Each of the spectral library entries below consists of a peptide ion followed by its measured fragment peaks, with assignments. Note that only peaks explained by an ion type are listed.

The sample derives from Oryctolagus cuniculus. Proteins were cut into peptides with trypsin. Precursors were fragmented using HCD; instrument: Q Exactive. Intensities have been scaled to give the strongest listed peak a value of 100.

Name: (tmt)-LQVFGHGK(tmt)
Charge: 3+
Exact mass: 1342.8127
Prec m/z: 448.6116
774.469 9% b(5) | 717.445 10% b(4) |
689.451 3% a(4) | 627.375 7% y(4) |
570.380 13% b(3) | 542.386 9% a(3) |
471.312 44% b(2) | 443.318 4% a(2) |
433.297 59% y(2) | 387.726 2% y(5)^2 |
376.275 7% y(1) | 343.254 23% b(1) |
315.259 7% a(1) | 285.681 14% y(3)^2 |
230.170 22% cleaved tag | 195.087 6% internal GH |
167.092 6% internal GH-CO | 120.081 47% F immonium |
110.071 100% H immonium | 101.071 3% Q immonium
END
Reliability: very strong

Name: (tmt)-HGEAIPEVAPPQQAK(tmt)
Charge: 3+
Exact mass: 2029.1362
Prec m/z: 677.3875
963.507 38% b(7) | 897.533 39% y(6) |
737.414 100% b(5) | 624.329 78% b(4) |
575.369 34% y(3) | 553.292 34% b(3) |
482.256 22% b(7)^2 | 449.270 79% y(6)^2 |
447.314 26% y(2) | 400.745 40% y(5)^2 |
376.276 21% y(1) | 326.170 25% internal PEV |
230.170 40% cleaved tag | 227.102 63% internal PE |
226.119 19% internal PQ
END
Reliability: very strong

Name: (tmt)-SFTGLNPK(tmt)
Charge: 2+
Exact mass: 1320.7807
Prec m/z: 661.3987
1005.593 4% y(7) | 858.525 9% y(6) |
849.467 36% b(6) | 832.442 3% b(6)-NH3 |
821.469 9% a(6) | 757.479 10% y(5) |
735.423 21% b(5) | 707.427 14% a(5) |
700.453 3% y(4) | 652.393 7% precursor-H2O^2 |
622.339 25% b(4) | 604.327 2% b(4)-H2O |
587.372 15% y(3) | 570.347 2% y(3)-NH3 |
565.318 8% b(3) | 537.323 4% a(3) |
473.329 74% y(2) | 464.270 14% b(2) |
436.275 11% a(2) | 376.276 14% y(1) |
317.202 30% b(1) | 289.207 12% a(1) |
230.170 100% cleaved tag | 120.081 3% F immonium
END
Reliability: very strong

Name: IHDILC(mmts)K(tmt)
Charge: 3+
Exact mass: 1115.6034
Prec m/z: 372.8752
525.272 62% y(2) | 479.260 17% b(4) |
451.266 8% a(4) | 376.275 48% y(1) |
366.177 100% b(3) | 348.165 23% b(3)-H2O |
338.182 8% a(3) | 253.093 40% internal HD |
251.150 53% b(2) | 230.170 27% cleaved tag |
110.071 23% H immonium
END
Reliability: very strong

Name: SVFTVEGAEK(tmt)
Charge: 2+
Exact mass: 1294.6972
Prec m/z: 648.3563
962.535 7% y(7) | 861.485 15% y(6) |
762.418 56% y(5) | 744.407 13% y(5)-H2O |
633.376 67% y(4) | 576.356 16% y(3) |
505.319 28% y(2) | 487.305 6% y(2)-H2O |
435.223 10% b(4) | 417.213 25% b(4)-H2O |
376.275 51% y(1) | 348.191 5% internal VFT |
334.175 11% b(3) | 330.181 12% internal VFT-H2O |
316.165 5% b(3)-H2O | 249.123 23% internal FT |
231.113 44% internal FT-H2O | 230.170 42% cleaved tag |
229.118 7% internal VE | 221.129 15% internal FT-CO |
201.123 16% internal TV | 187.108 61% b(2) |
183.113 4% internal TV-H2O | 173.128 23% internal TV-CO |
159.113 78% a(2) | 120.081 100% F immonium |
102.055 6% E immonium
END
Reliability: very strong